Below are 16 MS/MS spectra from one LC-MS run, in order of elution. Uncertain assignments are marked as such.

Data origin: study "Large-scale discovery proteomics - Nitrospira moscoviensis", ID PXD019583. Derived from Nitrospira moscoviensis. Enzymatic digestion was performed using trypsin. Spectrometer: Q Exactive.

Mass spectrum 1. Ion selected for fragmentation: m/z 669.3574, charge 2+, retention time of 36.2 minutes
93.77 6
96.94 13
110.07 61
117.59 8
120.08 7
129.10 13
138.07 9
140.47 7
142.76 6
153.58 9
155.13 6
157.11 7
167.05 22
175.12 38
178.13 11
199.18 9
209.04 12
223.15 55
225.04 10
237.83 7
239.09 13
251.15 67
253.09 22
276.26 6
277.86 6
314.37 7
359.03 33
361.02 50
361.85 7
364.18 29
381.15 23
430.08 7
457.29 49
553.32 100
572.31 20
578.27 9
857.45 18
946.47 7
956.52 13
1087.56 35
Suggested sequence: HLMVWVN(deam)GKPR, probability 98%
Elemental formula: C61H96N18O14S; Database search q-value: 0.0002; Protein match: Putative 2,3-bisphosphoglycerate-independent phosphoglycerate mutase (apgM, A0A0K2GIS0); Neutral mass: 1336.700 Da; Order not shown by the fragments: H1-L2, W5-V6, G8-P10
Peak identities: immonium H 110.07, y1-H2O 157.11, y1 175.12, a2 223.15, b2 251.15, b3-H2O 364.18, y4 457.29, y5 572.31, y7 857.45, y8 956.52, y9 1087.56

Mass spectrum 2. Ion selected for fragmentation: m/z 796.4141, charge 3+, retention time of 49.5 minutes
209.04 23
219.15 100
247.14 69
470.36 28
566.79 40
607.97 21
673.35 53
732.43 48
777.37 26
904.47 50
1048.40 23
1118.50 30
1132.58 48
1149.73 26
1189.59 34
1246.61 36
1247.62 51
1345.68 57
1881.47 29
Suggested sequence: not identified
Neutral mass: 2386.220 Da

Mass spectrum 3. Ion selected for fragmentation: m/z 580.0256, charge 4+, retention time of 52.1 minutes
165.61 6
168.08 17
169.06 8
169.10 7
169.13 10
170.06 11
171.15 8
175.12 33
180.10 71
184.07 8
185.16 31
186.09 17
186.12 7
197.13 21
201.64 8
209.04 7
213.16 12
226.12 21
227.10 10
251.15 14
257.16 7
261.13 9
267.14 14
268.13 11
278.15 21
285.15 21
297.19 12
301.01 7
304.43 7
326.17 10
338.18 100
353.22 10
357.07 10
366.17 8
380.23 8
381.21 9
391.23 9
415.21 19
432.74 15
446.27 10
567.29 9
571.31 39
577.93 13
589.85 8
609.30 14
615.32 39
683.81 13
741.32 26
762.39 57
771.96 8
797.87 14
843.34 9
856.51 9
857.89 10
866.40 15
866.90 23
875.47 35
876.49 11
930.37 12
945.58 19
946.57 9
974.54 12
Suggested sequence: LM(ox)GPAVHIDVSGPC(cam)AADRDYR isolated at M+1, probability 90%
Elemental formula: C97H154N30O32S2; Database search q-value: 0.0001; Protein match: Putative cyclase (NITMOv2_2228, A0A0K2GCQ4); Neutral mass: 2316.073 Da (M+1 peak); Order not shown by the fragments: L1-M2, G3-V6, V10-C14, A15-D17, R18-D19
Peak identities: y1 175.12, b2-CH4SO 197.13, GPA internal 226.12, b2 261.13, y2 338.18, HID internal 366.17, b6-H2O 567.29, y15^3 577.93, y4 609.30, y12^2 683.81, y13^2 741.32, y14^2 797.87, y15-NH3^2 857.89, y7 866.40

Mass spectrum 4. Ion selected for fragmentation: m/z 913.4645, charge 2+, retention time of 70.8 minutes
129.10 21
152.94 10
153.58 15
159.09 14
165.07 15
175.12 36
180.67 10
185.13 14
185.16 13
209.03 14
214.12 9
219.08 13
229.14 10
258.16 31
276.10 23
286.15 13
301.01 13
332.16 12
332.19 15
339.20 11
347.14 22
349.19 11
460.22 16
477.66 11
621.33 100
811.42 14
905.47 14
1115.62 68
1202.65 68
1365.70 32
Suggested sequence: IAM(ox)QYSPLNAVPYVSR isolated at M+1, probability 99%
Elemental formula: C82H129N21O24S; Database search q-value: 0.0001; Protein match: Peptidase M24 (NITMOv2_0188, A0A0K2G6Q5); Neutral mass: 1824.914 Da (M+1 peak); Order not shown by the fragments: I1-A2, P7-L8, N9-V11, P12-S15
Peak identities: y1 175.12, b2 185.13, AM(ox) internal 219.08, M(ox)Q internal 276.10, b3 332.16, AM(ox)Q internal 347.14, b4 460.22, y5 621.33, y8 905.47, y10 1115.62, y11 1202.65, y12 1365.70

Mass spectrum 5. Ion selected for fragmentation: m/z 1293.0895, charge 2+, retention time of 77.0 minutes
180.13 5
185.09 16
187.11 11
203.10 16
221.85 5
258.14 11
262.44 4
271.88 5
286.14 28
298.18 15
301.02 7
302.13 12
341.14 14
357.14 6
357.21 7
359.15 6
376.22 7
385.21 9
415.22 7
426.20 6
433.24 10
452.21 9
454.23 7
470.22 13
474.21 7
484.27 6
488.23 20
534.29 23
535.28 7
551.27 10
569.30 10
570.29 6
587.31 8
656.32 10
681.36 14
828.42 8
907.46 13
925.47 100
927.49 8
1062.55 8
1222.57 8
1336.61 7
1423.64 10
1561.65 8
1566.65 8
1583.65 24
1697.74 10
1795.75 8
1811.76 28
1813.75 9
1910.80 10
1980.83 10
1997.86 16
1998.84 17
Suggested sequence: TTIGDVSVDIC(cam)SNC(cam)HPFFTGTQK isolated at M+1, probability 99%
Elemental formula: C110H170N30O38S2; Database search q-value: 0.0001; Protein match: Large ribosomal subunit protein bL31 (rpmE, A0A0K2G8I7); Neutral mass: 2584.164 Da (M+1 peak); Order not shown by the fragments: I3-D5, S7-V8, D9-I10, T21-K23
Peak identities: b2-H2O 185.09, VS internal 187.11, b2 203.10, y2-NH3 258.14, IGD internal 286.14, b3-H2O 298.18, DVS internal 302.13, GDVS internal 359.15, y3 376.22, IGDV internal 385.21, y4-H2O 415.22, y4 433.24, b5-H2O 470.22, b5 488.23, y5 534.29, b6-H2O 569.30, b6 587.31, b7-H2O 656.32, y6 681.36, y7 828.42, y8-H2O 907.46, y8 925.47, y9 1062.55, y10 1222.57, y11 1336.61, y12 1423.64, y13-NH3 1566.65, y13 1583.65, y15 1811.76, y17-NH3 1980.83, y17 1997.86

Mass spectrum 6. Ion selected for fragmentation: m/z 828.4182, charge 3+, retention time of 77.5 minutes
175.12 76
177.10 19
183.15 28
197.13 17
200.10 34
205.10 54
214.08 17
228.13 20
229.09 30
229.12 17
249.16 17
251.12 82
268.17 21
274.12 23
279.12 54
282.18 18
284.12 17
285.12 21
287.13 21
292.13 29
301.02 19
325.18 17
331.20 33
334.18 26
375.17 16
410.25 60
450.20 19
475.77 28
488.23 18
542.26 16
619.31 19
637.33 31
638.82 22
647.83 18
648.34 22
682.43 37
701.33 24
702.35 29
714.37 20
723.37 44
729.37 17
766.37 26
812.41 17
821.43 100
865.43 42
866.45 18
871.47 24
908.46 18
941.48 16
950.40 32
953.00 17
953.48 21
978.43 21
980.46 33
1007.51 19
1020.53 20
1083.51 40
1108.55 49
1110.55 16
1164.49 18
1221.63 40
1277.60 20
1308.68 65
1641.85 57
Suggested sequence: FGSSAQYVPVHSIKDVFSEVER isolated at M+2, probability 99%
Elemental formula: C112H169N29O35; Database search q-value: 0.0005; Protein match: Bifunctional chorismate mutase/prephenate dehydratase (pheA, A0A0K2G777); Neutral mass: 2482.233 Da (M+2 peak); Order not shown by the fragments: F1-G2, S4-A5, Q6-V8, P9-V10, S18-E21
Peak identities: y1 175.12, a2 177.10, VP internal 197.13, AQ internal 200.10, b2 205.10, EV internal 229.12, b3-H2O 274.12, y2-NH3 287.13, b3 292.13, PVH internal 334.18, y6-NH3^2 375.17, b5 450.20, y5 619.31, y12-H2O^2 714.37, y12^2 723.37, y6 766.37, y14^2 821.43, y7 865.43, y8 980.46, y17-H2O^2 1007.51, y9 1108.55, y10 1221.63, y11 1308.68, y14 1641.85

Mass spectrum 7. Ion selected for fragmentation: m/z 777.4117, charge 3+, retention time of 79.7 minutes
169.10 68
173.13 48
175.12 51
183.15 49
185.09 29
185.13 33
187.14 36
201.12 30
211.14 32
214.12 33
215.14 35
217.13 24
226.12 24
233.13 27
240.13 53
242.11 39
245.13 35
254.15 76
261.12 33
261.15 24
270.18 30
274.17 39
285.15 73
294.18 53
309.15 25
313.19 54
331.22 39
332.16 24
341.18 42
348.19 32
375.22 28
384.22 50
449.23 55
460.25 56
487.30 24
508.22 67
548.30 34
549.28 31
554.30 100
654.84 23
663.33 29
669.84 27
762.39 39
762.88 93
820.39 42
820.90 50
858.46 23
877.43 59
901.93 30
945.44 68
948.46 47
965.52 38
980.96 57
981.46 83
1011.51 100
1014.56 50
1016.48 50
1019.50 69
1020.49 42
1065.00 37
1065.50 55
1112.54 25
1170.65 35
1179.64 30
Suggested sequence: GGVAVKPWSTLTLAADVDVTSNK isolated at M+1, probability 99%
Elemental formula: C103H169N27O34; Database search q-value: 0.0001; Protein match: PorV/PorQ family protein (NITMOv2_2288, A0A0K2GCV8); Neutral mass: 2329.213 Da (M+1 peak); Order not shown by the fragments: G1-V3, K6-L13, N22-K23
Peak identities: b3 214.12, y2 261.15, VAV internal 270.18, b4 285.15, y3 348.19, b5 384.22, y4 449.23, y5 548.30, y6 663.33, y7 762.39, y8 877.43, y9 948.46, b10-H2O 965.52, y10 1019.50, b12-H2O 1179.64

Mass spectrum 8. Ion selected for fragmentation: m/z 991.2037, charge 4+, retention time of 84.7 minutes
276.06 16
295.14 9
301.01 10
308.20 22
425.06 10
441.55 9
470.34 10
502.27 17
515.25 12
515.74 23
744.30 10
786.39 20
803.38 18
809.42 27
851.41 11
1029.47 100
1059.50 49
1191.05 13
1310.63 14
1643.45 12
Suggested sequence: DC(cam)GQTSIFGDAM(ox)AGHETPAHAATPPLPAIPEWDQAQR isolated at M+2, probability 55%; else anything else, probability 45%
Neutral mass: 3960.786 Da (M+2 peak)
Peak identities: b2 276.06, PPL internal 308.20, y4 502.27, y8^2 515.25, y8^2 isotope 515.74, b7-H2O 744.30, y6 803.38, y14^2 809.42, y8 1029.47, y11 1310.63

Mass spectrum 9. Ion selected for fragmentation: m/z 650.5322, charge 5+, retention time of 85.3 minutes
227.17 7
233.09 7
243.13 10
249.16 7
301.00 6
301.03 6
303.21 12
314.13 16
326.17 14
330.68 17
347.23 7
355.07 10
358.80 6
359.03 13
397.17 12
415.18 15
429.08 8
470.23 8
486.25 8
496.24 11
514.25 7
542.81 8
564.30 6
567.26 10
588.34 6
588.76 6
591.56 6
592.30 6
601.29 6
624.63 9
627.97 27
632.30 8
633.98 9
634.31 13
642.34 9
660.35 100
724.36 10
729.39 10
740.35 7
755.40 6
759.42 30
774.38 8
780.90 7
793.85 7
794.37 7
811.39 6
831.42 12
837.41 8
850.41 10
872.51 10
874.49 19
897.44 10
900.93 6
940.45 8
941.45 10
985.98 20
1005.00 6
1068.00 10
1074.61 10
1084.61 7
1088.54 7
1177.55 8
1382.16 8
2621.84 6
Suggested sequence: AHPWHGVSMGDKAPDIVTAYIEIVPTDTVK isolated at M+1, probability 90%
Elemental formula: C147H227N37O44S; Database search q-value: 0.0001; Protein match: inorganic diphosphatase (ppa, A0A0K2GBL8); Neutral mass: 3247.625 Da (M+1 peak); Order not shown by the fragments: A1-D15, V17-T18, Y20-E22, P25-D27, T28-K30
Peak identities: PTD internal 314.13, PDI internal 326.17, y6^2 330.68, y3 347.23, PTDT internal 415.18, PTDTV internal 514.25, b16^3 567.26, b18^3 633.98, b18^3 isotope 634.31, y6-H2O 642.34, y6 660.35, y7 759.42, b15^2 793.85, b16^2 850.41, y8 872.51, b18-H2O^2 941.45, b19^2 985.98

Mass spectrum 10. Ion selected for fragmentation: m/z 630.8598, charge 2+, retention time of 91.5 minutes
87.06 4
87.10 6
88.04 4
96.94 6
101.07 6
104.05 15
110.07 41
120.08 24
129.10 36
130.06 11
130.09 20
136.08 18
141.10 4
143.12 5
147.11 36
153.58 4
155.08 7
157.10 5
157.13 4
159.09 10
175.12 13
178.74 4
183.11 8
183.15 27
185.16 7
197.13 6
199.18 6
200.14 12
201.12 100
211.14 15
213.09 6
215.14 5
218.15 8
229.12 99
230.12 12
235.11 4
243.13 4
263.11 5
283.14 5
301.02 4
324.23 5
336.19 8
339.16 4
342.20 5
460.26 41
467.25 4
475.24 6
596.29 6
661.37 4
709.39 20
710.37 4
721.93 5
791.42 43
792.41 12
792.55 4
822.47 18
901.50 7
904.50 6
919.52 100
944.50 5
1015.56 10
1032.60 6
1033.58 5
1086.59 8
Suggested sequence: DLLPILEQVAK + a sodium ion in place of a proton (+21.982 Da) (site open), probability 90%
Protein match: Chaperonin GroEL (groEL, A0A0K2G9S5); Neutral mass: 1259.705 Da
Peak identities: a1 88.04, immonium Q 101.07, y1-H2O 129.10, y1-NH3 130.09, y1 147.11, LP-CO internal 183.15, y2-H2O 200.14, a2 201.12, LP internal 211.14, y2 218.15, b2 229.12, LLP internal 324.23, b3 342.20, y8^2 460.26, y5 596.29, y6 709.39, y7 822.47, y8-H2O 901.50, y8 919.52, b8 944.50, y9 1032.60

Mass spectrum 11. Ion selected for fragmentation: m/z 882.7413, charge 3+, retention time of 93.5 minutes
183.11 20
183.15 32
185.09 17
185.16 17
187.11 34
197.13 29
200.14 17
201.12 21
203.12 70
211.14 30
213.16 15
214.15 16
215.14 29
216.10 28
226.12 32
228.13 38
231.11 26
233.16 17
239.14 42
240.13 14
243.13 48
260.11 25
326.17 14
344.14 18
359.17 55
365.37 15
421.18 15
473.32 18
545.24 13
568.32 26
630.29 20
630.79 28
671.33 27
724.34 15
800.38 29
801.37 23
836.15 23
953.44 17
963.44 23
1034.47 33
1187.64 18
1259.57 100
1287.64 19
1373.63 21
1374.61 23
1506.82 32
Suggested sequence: VMQIETN(deam)LDDLNPQAYEHLMDR, probability 60%; else VMQIETNLDDLNPQAYEHLMDR isolated at M+1, probability 20%; else VMQIETNLDDLN(deam)PQAYEHLMDR, probability 10%
Protein match: Putative nickel insertion protein (NITMOv2_0483, A0A0K2G7U4); Neutral mass: 2645.202 Da
Peak identities (top candidate): a2 203.12, b2 231.11, N(deam)LD internal 344.14, b3 359.17, y3 421.18, y10^2 630.29, y10^2 isotope 630.79, y5 671.33, y6 800.38, y13^2 801.37, y7 963.44, y8 1034.47, y10 1259.57, y11 1373.63

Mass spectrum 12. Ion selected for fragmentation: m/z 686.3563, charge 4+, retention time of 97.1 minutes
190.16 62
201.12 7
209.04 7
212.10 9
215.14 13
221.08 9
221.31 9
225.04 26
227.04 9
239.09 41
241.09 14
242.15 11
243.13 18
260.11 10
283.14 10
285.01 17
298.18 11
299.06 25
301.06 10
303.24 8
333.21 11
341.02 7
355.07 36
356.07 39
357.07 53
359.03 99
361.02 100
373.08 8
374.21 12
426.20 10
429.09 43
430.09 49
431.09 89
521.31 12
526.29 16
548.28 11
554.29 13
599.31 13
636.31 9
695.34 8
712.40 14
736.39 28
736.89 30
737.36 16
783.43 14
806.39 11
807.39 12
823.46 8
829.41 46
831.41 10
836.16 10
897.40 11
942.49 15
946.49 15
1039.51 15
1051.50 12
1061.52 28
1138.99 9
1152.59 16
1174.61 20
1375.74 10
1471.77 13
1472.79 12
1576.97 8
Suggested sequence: KAGPEAFAGLEAGAPSLLDYALEHSVK isolated at M+1, probability 90%
Elemental formula: C124H193N31O39; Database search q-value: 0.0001; Protein match: DNA primase (dnaG, A0A0K2G8I1); Neutral mass: 2741.396 Da (M+1 peak); Order not shown by the fragments: K1-A6, F7-G9, E11-A14, P15-L17, E23-H24, S25-K27
Peak identities: y3 333.21, b6 554.29, y5 599.31, y6 712.40, y13^2 736.39, y13^2 isotope 736.89, y7 783.43, b9 829.41, b10 942.49, y8 946.49, y9 1061.52, y10 1174.61, y13 1471.77

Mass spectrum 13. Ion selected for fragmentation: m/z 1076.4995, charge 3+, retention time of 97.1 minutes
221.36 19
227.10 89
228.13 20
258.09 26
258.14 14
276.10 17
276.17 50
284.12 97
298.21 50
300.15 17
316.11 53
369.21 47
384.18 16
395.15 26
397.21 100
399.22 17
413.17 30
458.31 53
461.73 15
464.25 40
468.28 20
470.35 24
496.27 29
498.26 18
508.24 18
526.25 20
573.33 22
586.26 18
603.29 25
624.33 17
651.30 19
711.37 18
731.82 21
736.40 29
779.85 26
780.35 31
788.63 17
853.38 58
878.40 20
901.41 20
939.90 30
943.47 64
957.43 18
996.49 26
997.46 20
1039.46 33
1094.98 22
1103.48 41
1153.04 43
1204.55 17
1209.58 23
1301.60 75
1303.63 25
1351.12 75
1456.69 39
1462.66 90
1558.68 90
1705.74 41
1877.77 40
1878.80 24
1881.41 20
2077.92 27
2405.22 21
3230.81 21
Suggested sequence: DAEPLPDAIVQSLGDFPC(cam)PTC(cam)PSRPAC(cam)QK isolated at M+1, probability 90%
Elemental formula: C137H216N38O46S3; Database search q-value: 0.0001; Protein match: Putative Helicase (C-terminal) (NITMOv2_2415, A0A0K2GCZ6); Neutral mass: 3226.477 Da (M+1 peak); Order not shown by the fragments: D1-E3, P6-A8, S12-D15, P17-C18, T20-C21, P22-R24, P25-K29
Peak identities: EP internal 227.10, VQ internal 228.13, PC(cam) internal 258.09, y2-NH3 258.14, PDA internal 284.12, DAI internal 300.15, b3 316.11, b4-H2O 395.15, LPDA internal 397.21, DAIV internal 399.22, b4 413.17, PDAIV internal 496.27, b5-H2O 508.24, b5 526.25, y5-NH3 586.26, y5 603.29, PDAIVQ internal 624.33, y11^2 651.30, y13^2 779.85, y13^2 isotope 780.35, y14^2 853.38, y8 943.47, y18^2 1039.46, y19-NH3^2 1094.98, y19^2 1103.48, y20^2 1153.04, y10 1204.55, y21^2 1209.58, y11 1301.60, b24-H2O^2 1303.63, y24^2 1351.12, y13 1558.68, y14 1705.74, y18 2077.92

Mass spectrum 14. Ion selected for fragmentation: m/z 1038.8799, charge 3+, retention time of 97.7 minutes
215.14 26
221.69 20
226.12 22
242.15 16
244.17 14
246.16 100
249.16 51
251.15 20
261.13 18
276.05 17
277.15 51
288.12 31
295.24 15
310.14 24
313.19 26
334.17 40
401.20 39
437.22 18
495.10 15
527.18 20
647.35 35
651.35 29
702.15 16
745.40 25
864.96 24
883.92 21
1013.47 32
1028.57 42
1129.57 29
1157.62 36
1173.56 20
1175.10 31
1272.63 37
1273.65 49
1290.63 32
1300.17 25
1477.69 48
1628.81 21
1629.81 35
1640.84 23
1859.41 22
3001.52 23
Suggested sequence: TLDAIHLASALQLQDHLDEPSVLISADAR isolated at M+2, probability 90%
Elemental formula: C135H222N38O46; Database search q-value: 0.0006; Protein match: PIN domain-containing protein (NITMOv2_3283, A0A0K2GFE7); Neutral mass: 3113.618 Da (M+2 peak); Order not shown by the fragments: T1-L2, D3-A4, A8-L17, P20-D27, A28-R29
Peak identities: b2 215.14, y2 246.16, ALQ internal 313.19, b4 401.20, b6 651.35, y10 1028.57, y11 1157.62, y22^2 1175.10, y12 1272.63, y24^2 1300.17

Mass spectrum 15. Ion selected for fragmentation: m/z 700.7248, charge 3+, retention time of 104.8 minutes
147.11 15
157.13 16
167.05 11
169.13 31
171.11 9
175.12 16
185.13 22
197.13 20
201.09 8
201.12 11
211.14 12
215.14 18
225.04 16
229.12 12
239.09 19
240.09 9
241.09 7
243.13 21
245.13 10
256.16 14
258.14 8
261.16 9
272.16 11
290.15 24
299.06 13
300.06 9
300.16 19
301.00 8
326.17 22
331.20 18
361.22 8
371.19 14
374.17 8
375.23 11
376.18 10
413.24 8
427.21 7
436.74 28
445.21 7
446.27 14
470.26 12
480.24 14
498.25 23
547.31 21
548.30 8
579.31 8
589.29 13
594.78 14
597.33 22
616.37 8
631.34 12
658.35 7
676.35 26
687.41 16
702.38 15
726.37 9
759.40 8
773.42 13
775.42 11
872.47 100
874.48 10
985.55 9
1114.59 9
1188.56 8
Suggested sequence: AAFLDAIAVLELPVETAVEK isolated at M+1, probability 99%
Elemental formula: C97H159N21O30; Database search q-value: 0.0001; Protein match: Uncharacterized protein (NITMOv2_0585, A0A0K2G7S2); Neutral mass: 2099.153 Da (M+1 peak); Order not shown by the fragments: A1-F3, L4-A6, V9-L10, E11-L12, V18-E19
Peak identities: y1 147.11, AIA internal 256.16, y2-H2O 258.14, TAV internal 272.16, b3 290.15, LDA internal 300.16, PVE internal 326.17, DAIA internal 371.19, y3 375.23, FLD internal 376.18, LDAI internal 413.24, y8^2 436.74, y4 446.27, PVETA internal 498.25, y5 547.31, b6 589.29, PVETAV internal 597.33, y6-H2O 658.35, y6 676.35, b7 702.38, b8 773.42, y7 775.42, y8 872.47, b10 985.55, y10 1114.59

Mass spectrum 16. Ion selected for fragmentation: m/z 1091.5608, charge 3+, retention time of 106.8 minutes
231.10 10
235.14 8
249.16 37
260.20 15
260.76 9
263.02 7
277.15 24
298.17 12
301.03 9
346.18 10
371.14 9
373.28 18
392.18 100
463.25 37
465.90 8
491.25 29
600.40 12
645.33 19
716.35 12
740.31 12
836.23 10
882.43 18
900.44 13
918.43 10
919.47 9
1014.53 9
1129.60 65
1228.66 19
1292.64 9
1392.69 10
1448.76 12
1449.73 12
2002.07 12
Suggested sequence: YLDVPFTLADATTLTEAGYVGEDVENIILK isolated at M+2, probability 90%
Elemental formula: C149H232N32O50; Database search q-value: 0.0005; Protein match: ATP-dependent Clp protease ATP-binding subunit ClpX (clpX, A0A0K2G6R0); Neutral mass: 3271.661 Da (M+2 peak); Order not shown by the fragments: Y1-L2, P5-A17, G18-V20, G21-E25, N26-I27, L29-K30
Peak identities: TE internal 231.10, a2 249.16, y2 260.20, b2 277.15, PFT internal 346.18, y3 373.28, b3 392.18, a4 463.25, b4 491.25, y5 600.40, PFTLAD internal 645.33, y10 1129.60, y13 1448.76